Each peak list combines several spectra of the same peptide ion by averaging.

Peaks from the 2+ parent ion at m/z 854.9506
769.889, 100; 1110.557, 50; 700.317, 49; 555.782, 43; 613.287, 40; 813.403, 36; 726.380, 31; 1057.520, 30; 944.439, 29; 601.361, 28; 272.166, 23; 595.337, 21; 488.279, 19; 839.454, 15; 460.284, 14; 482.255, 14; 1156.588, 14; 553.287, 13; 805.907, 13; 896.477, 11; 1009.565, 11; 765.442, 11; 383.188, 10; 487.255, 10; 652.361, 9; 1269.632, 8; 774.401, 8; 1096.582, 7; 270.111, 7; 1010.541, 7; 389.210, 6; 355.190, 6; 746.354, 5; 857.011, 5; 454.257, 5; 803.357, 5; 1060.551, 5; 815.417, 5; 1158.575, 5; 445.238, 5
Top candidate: VAPGDIVLMISPEDPR (confidence 0.99)
Theoretical neutral mass: 1707.8866 Da
Intensity explained: 59%
Stretches of unproven order: V1-A2, P3-I6, P12-D14, P15-R16
Labelled peaks: {"y2": 272.17, "PGDI internal": 383.19, "LMIS internal": 445.24, "PGDIV internal": 482.26, "b6": 553.29, "PGDIVL internal": 595.34, "y5": 613.29, "b7": 652.36, "y6": 700.32, "b8": 765.44, "y14^2": 769.89, "y7": 813.40, "b9": 896.48, "y8": 944.44, "b10": 1009.57, "y9": 1057.52, "b11": 1096.58, "y10": 1156.59}

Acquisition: Sampled organism(s): Zea mays. The data were collected using CID fragmentation.